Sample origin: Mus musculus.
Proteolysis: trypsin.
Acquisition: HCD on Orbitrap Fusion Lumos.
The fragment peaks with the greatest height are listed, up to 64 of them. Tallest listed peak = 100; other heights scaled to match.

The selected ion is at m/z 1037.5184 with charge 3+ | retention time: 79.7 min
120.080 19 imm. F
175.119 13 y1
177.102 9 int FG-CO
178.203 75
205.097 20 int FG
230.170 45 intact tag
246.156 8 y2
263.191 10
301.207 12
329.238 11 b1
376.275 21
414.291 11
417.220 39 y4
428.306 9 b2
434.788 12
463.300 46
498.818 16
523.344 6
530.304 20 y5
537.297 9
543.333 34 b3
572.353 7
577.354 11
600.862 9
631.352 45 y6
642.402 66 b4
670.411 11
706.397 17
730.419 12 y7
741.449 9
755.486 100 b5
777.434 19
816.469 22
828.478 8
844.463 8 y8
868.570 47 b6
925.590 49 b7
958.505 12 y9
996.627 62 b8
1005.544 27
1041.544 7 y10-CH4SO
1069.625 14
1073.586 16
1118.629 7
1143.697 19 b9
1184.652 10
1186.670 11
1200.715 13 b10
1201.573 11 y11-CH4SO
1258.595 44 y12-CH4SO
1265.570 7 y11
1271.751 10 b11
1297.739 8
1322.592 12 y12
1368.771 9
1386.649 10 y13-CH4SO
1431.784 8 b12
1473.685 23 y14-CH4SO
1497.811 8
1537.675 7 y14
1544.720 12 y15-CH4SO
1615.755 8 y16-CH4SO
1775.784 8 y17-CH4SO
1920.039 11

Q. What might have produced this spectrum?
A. [TMT6plex]-VVDVILGAFGAC[Carbamidomethyl]AASQGC[Carbamidomethyl]M[Oxidation]NNVTLGNAR, 0.99

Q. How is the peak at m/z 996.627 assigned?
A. Peak at m/z 996.627, assigned b8: the first 8 residues (VVDVILGA), charge 1+.

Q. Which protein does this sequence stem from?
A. 5-oxoprolinase (Oplah, Q8K010), residues 1086 to 1113.